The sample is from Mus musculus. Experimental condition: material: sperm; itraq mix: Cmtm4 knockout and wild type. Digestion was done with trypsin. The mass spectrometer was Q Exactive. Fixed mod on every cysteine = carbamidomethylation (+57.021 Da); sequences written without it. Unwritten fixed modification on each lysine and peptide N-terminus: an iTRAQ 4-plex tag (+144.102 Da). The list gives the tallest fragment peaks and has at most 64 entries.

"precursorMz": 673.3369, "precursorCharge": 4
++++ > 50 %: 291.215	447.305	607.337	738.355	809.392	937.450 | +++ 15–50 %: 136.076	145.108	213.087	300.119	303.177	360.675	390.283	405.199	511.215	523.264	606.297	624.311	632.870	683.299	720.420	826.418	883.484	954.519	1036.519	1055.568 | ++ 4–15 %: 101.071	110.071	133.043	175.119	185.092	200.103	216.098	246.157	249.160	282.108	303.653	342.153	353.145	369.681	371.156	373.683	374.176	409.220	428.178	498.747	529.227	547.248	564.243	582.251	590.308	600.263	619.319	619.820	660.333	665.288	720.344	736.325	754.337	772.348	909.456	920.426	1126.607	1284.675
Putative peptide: TYNTNAQVPDSAGTATAYLCGVK [very strong]
Modified residues: only the fixed ones; Calculated mass: 2689.3261 Da; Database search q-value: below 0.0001; Order taken from the database: P9-A12, G13-T14
Explained peaks: imm(Q) = 101.07 | imm(C(cam)) = 133.04 | imm(Y) = 136.08 | cleaved tag = 145.11 | PD-CO internal = 185.09 | AQ internal = 200.10 | PD internal = 213.09 | NT internal = 216.10 | b1 = 246.16 | PDS-H2O internal = 282.11 | y1 = 291.22 | PDS internal = 300.12 | PDSA internal = 371.16 | y2 = 390.28 | b2 = 409.22 | PDSAG internal = 428.18 | y3 = 447.31 | b3 = 523.26 | PDSAGT internal = 529.23 | y4-NH3 = 590.31 | b4-H2O = 606.30 | y4 = 607.34 | b4 = 624.31 | b5-H2O = 720.34 | y5 = 720.42 | b5 = 738.36 | b6 = 809.39 | y6 = 883.48 | a7 = 909.46 | b7-NH3 = 920.43 | b7 = 937.45 | y7 = 954.52 | b8 = 1036.52 | y8 = 1055.57 | y9 = 1126.61 | y11 = 1284.68